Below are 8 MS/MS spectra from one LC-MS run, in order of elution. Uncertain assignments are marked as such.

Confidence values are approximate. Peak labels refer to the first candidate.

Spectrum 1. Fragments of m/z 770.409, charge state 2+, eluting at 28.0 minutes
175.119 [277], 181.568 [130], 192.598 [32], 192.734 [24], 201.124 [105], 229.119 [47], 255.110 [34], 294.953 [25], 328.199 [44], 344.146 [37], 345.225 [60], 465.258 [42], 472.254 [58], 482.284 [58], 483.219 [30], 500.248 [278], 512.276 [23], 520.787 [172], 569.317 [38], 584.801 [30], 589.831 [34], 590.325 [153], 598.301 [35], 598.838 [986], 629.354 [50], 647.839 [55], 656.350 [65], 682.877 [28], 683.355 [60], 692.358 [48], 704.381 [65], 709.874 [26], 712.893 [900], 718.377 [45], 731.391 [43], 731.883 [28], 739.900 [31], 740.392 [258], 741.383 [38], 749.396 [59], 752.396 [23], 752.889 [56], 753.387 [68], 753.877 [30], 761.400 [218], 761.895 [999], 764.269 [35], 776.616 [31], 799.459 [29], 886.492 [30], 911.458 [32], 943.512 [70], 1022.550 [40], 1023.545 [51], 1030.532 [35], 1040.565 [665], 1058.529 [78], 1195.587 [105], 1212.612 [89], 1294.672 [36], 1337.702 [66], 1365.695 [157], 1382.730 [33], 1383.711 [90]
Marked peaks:
175.119,y1 +R
345.225,y2 +K[Acetyl]
482.284,y3 +H
629.354,y4 +F
799.459,y5 +K[Acetyl]
886.492,y6 +S
943.512,y7 +G
1040.565,y8 +P
520.787,y8++
598.838,y9++ +R
656.350,y10++ +D
712.893,y11++ +L
229.119,b2 +DL
344.146,b3 +D
500.248,b4 +R
911.458,b8
1058.529,b9 +F
1195.587,b10 +H
598.301,b10++
1365.695,b11 +K[Acetyl]
683.355,b11++
328.199,y2-NH3
465.258,y3-NH3
1022.550,y8-H2O
1023.545,y8-NH3
512.276,y8-NH3++
589.831,y9-H2O++
590.325,y9-NH3++
1294.672,y10-NH3
647.839,y10-NH3++
704.381,y11-NH3++
483.219,b4-NH3
201.124,a2
472.254,a4
1030.532,a9
1337.702,a11
761.400,prec-H2O++
761.895,prec-NH3++
Best match: DLDRPGSK[Acetyl]FHK[Acetyl]R 0.90
Organism: Saccharomyces cerevisiae
Order taken from the database: none

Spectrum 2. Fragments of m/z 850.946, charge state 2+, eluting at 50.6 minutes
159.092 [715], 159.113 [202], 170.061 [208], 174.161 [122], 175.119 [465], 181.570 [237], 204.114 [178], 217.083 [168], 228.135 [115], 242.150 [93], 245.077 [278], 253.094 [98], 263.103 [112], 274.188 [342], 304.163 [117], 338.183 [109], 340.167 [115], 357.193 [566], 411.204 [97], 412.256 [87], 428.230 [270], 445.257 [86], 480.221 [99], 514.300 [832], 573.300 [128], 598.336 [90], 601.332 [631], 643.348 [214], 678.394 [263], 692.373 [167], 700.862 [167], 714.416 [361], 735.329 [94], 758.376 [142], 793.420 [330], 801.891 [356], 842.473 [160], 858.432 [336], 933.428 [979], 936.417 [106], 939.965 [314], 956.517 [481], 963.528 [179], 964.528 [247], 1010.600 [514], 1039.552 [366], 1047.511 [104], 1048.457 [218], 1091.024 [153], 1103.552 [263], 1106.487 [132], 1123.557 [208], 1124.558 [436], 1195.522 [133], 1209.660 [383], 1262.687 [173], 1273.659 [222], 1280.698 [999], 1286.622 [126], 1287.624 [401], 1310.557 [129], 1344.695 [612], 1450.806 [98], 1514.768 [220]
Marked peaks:
175.119,y1 +R
304.163,y2 +E
514.300,y4 +PL
601.332,y5 +S
714.416,y6 +L
842.473,y7 +Q
956.517,y8 +N
1103.552,y9 +M[Oxidation]
1273.659,y10 +K[Acetyl]
1344.695,y11 +A
357.193,b2 +WK[Acetyl]
428.230,b3 +A
598.336,b4 +K[Acetyl]
1039.552,y9-CH4SO
1209.660,y10-CH4SO
1280.698,y11-CH4SO
1450.806,y12-CH4SO
340.167,b2-NH3
411.204,b3-NH3
412.256,internal K[Acetyl]AK[Acetyl]
159.092,imm W
Best match: WK[Acetyl]AK[Acetyl]M[Oxidation]NQLSPLER 0.90
Organism: Saccharomyces cerevisiae
Order taken from the database: W1-K2, P10-L11

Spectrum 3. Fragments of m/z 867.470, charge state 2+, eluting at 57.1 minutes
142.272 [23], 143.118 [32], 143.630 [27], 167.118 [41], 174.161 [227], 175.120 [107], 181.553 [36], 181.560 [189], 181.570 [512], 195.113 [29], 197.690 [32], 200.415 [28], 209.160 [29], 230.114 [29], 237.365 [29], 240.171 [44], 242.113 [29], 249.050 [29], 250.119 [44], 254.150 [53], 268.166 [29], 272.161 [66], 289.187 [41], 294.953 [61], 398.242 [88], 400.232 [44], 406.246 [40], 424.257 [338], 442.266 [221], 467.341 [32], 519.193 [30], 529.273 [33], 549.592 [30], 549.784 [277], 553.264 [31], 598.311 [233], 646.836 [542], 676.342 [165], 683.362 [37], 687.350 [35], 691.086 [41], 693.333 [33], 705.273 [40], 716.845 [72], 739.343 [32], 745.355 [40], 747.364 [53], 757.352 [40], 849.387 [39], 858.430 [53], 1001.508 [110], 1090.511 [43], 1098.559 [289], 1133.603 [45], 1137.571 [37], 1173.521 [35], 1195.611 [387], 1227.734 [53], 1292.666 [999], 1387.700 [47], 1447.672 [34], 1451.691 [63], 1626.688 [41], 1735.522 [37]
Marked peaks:
175.120,y1 +R
400.232,y3 +QP
529.273,y4 +E
676.342,y5 +F
1001.508,y8 +PLD
1098.559,y9 +P
549.784,y9++
1195.611,y10 +P
598.311,y10++
1292.666,y11 +P
646.836,y11++
272.161,b2 +K[Acetyl]T
442.266,b3 +K[Acetyl]
254.150,b2-H2O
424.257,b3-H2O
143.118,a1
167.118,internal PP-CO
195.113,internal PP
240.171,internal K[Acetyl]P-CO
268.166,internal K[Acetyl]P
Best match: K[Acetyl]TK[Acetyl]PPPPLDFEQPR 0.90
Organism: Saccharomyces cerevisiae
Order taken from the database: K1-T2, P7-D9, Q12-P13

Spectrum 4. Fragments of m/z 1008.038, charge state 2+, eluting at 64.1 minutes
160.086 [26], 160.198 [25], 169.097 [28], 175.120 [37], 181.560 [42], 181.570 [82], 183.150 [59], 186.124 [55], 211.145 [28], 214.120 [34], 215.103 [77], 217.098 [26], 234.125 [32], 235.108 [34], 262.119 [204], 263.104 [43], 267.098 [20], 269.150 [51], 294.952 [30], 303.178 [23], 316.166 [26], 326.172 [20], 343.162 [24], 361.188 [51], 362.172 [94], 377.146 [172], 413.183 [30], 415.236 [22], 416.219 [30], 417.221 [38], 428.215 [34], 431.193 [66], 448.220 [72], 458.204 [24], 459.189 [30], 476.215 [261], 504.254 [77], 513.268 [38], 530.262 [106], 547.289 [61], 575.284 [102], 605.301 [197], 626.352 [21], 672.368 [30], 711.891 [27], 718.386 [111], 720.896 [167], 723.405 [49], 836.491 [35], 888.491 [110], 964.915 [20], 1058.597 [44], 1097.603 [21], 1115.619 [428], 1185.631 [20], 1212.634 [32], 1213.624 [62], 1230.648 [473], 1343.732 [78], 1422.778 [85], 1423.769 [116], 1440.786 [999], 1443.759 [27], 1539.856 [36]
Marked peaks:
175.120,y1 +R
303.178,y2 +Q
417.221,y3 +N
504.254,y4 +S
605.301,y5 +T
718.386,y6 +I
888.491,y7 +K[Acetyl]
1058.597,y8 +K[Acetyl]
1115.619,y9 +G
1230.648,y10 +D
1343.732,y11 +L
672.368,y11++
1440.786,y12 +P
720.896,y12++
1539.856,y13 +V
215.103,b2 +VD
362.172,b3 +F
476.215,b4 +N
575.284,b5 +V
1097.603,y9-H2O
1212.634,y10-H2O
1213.624,y10-NH3
1422.778,y12-H2O
1423.769,y12-NH3
711.891,y12-H2O++
458.204,b4-H2O
459.189,b4-NH3
448.220,a4
547.289,a5
183.150,internal PL-CO
186.124,internal NV-CO
211.145,internal PL
214.120,internal NV
234.125,internal FN-CO
235.108,internal DF-CO
262.119,internal FN
263.104,internal DF
326.172,internal PLD
343.162,internal DGK[Acetyl]
361.188,internal FNV
377.146,internal DFN
513.268,internal DGK[Acetyl]K[Acetyl]
723.405,internal PLDGK[Acetyl]K[Acetyl]
Best match: VDFNVPLDGK[Acetyl]K[Acetyl]ITSNQR 0.90
Organism: Saccharomyces cerevisiae
Order taken from the database: V1-D2

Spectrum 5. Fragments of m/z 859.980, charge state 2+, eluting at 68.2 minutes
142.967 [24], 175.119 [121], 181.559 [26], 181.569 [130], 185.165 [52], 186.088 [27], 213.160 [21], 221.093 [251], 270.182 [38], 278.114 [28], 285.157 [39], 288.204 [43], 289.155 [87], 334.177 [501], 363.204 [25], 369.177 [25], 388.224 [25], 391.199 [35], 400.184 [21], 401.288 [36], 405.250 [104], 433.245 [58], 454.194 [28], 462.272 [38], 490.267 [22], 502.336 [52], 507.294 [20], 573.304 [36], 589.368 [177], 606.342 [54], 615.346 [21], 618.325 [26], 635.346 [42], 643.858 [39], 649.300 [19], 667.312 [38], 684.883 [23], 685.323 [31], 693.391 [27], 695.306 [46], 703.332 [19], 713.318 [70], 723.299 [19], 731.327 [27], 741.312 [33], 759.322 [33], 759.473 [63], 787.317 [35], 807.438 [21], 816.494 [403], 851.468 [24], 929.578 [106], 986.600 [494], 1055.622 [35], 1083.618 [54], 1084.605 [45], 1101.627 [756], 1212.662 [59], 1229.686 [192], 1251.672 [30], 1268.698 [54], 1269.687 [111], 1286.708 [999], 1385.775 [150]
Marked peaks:
175.119,y1 +R
288.204,y2 +L
401.288,y3 +L
502.336,y4 +T
589.368,y5 +S
1101.627,y10
1229.686,y11 +Q
615.346,y11++
1286.708,y12 +G
643.858,y12++
1385.775,y13 +V
693.391,y13++
221.093,b2 +YG
334.177,b3 +L
433.245,b4 +V
490.267,b5 +G
618.325,b6 +Q
1083.618,y10-H2O
1084.605,y10-NH3
1212.662,y11-NH3
606.342,y11-H2O++
1268.698,y12-H2O
1269.687,y12-NH3
635.346,y12-NH3++
684.883,y13-NH3++
405.250,a4
462.272,a5
851.468,prec-NH3++
185.165,internal LV-CO
186.088,internal GQ
213.160,internal LV
270.182,internal GLV
285.157,internal VGQ
Best match: YGLVGQNGIGK[Carbamyl]STLLR 0.80

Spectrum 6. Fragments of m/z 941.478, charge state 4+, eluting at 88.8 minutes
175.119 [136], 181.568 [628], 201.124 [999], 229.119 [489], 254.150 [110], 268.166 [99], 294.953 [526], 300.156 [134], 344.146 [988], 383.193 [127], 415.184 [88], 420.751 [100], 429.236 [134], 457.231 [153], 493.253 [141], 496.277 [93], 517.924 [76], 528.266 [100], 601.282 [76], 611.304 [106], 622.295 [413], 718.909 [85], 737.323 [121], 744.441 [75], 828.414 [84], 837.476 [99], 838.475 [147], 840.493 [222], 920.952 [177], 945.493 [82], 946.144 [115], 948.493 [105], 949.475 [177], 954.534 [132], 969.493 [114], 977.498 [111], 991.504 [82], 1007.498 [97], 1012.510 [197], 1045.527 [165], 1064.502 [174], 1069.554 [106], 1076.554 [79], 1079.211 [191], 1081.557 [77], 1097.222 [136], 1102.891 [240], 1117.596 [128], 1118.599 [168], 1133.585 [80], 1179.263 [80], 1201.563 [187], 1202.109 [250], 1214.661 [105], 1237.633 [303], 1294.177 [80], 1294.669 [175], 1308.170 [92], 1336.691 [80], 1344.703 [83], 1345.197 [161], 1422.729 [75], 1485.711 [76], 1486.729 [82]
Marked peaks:
175.119,y1 +R
493.253,y4 +GFN
622.295,y5 +E
737.323,y6 +D
949.475,y8 +LV
1064.502,y9 +D
1201.563,y10 +H
601.282,y10++
1485.711,y12 +NK[Acetyl]
828.414,y13++ +K[Acetyl]
920.952,y15++ +GQ
977.498,y16++ +L
1069.554,y18++ +LA
1133.585,y19++ +Q
1202.109,y20++ +H
1237.633,y21++ +A
1294.177,y22++ +L
1344.703,y23++ +T
969.493,y25+++ +AM[Oxidation]
1012.510,y26+++ +E
1045.527,y27+++ +V
1079.211,y28+++ +T
1102.891,y29+++ +A
229.119,b2 +DI
344.146,b3 +D
457.231,b4 +I
528.266,b5 +A
611.304,b6-H2O
201.124,a2
429.236,a4
300.156,internal DIA
1294.669,y22++ isotope
1345.197,y23++ isotope
Best match: DIDIATVEAM[Oxidation]TLAHQLALGQK[Acetyl]NK[Acetyl]HDLVDEGFNR 0.90
Organism: Saccharomyces cerevisiae
Order taken from the database: D1-I2, A9-M10, L16-A17, G19-Q20, N22-K23, L26-V27, G30-N32

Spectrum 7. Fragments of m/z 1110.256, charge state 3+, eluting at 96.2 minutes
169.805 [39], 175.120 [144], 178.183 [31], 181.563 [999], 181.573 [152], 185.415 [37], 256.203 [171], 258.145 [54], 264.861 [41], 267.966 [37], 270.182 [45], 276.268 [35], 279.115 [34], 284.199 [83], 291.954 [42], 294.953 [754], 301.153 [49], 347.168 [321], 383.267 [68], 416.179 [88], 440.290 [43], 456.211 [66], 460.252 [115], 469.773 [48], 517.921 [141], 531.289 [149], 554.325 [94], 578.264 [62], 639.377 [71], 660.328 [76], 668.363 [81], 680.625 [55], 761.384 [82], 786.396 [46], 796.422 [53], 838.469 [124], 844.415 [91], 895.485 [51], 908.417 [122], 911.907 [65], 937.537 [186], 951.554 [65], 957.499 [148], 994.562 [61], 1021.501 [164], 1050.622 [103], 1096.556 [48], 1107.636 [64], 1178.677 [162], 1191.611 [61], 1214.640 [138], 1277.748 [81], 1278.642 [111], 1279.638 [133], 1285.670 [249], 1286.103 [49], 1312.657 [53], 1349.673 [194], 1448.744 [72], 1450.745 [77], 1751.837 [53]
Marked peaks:
175.120,y1 +R
347.168,y3 +GD
460.252,y4 +I
531.289,y5 +A
660.328,y6 +E
761.384,y7 +T
908.417,y8 +M[Oxidation]
1021.501,y9 +L
1191.611,y10 +K[Acetyl]
1278.642,y11 +S
1349.673,y12 +A
1448.744,y13 +V
1751.837,y16 +DST
284.199,b2 +K[Acetyl]L
383.267,b3 +V
440.290,b4 +G
838.469,b8
937.537,b9 +V
1050.622,b10 +I
1107.636,b11 +G
554.325,b11++
1178.677,b12 +A
1277.748,b13 +V
639.377,b13++
844.415,y8-CH4SO
957.499,y9-CH4SO
1214.640,y11-CH4SO
1285.670,y12-CH4SO
256.203,a2
258.145,internal SK[Acetyl]
270.182,internal LVG
301.153,internal VSGG
1279.638,y11 isotope
Best match: K[Acetyl]LVGPTAEVIGAVSGGVDSTVASK[Acetyl]LM[Oxidation]TEAIGDR 0.85
Organism: Saccharomyces cerevisiae
Order taken from the database: K1-L2, P5-E8, S14-V17, D18-T20, G31-D32

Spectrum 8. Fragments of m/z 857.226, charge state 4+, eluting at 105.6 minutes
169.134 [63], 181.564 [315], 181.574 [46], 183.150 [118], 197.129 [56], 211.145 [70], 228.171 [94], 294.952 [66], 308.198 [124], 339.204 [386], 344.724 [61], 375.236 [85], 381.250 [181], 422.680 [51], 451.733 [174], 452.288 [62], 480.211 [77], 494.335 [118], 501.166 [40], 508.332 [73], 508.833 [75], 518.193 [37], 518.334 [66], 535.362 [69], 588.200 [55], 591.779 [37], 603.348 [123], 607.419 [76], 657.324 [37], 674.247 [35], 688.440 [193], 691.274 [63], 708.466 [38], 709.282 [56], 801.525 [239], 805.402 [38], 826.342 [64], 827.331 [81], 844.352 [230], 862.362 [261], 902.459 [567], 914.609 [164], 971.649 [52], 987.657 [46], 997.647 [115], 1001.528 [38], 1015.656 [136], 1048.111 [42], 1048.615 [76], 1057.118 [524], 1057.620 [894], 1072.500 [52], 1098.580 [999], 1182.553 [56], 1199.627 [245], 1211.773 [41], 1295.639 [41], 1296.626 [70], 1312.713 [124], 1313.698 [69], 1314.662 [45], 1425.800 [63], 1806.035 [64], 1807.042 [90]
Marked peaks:
375.236,y3 +ISR
603.348,y5 +ID
805.402,y7 +SD
902.459,y8 +P
451.733,y8++
1001.528,y9 +V
1098.580,y10 +P
1199.627,y11 +T
1312.713,y12 +L
1425.800,y13 +L
1806.035,y16 +PLK[Acetyl]
1057.118,y19++ +PPL
518.193,b4
862.362,b7 +SSK[Acetyl]
480.211,b8++ +P
1072.500,b9 +L
657.324,b11++ +QI
1048.111,y19-H2O++
1048.615,y19-NH3++
501.166,b4-NH3
588.200,b5-NH3
674.247,b6-H2O
844.352,b7-H2O
422.680,b7-H2O++
1182.553,b10-H2O
591.779,b10-H2O++
1295.639,b11-H2O
1296.626,b11-NH3
169.134,internal PV-CO
183.150,internal PL-CO
197.129,internal PV
211.145,internal PL
308.198,internal IPP
339.204,internal PLQ
381.250,internal K[Acetyl]PL
452.288,internal PLQI
494.335,internal LPLK[Acetyl]
518.334,internal PPLPL
607.419,internal PLK[Acetyl]LL
688.440,internal PPLPLK[Acetyl]
708.466,internal PLK[Acetyl]LLT
1057.620,y19++ isotope
1807.042,y16 isotope
Best match: QMEESSK[Acetyl]PLQIPPLPLK[Acetyl]LLTPVPSDIDISR 0.90
Organism: Saccharomyces cerevisiae
Order taken from the database: Q1-E4, S5-K7, Q10-I11, P12-L14, P15-K17, S24-D25, I26-D27, I28-R30

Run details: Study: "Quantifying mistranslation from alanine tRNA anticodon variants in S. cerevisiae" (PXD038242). In terms of species, the sample is from Saccharomyces cerevisiae. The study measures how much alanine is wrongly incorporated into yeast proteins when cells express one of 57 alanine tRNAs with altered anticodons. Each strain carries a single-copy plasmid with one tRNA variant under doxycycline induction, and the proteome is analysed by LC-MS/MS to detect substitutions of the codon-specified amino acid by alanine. Experimental condition: material: cells; medium: medium lacking leucine and uracil. Enzyme used for proteolysis: trypsin. Acquisition: HCD on Orbitrap Eclipse.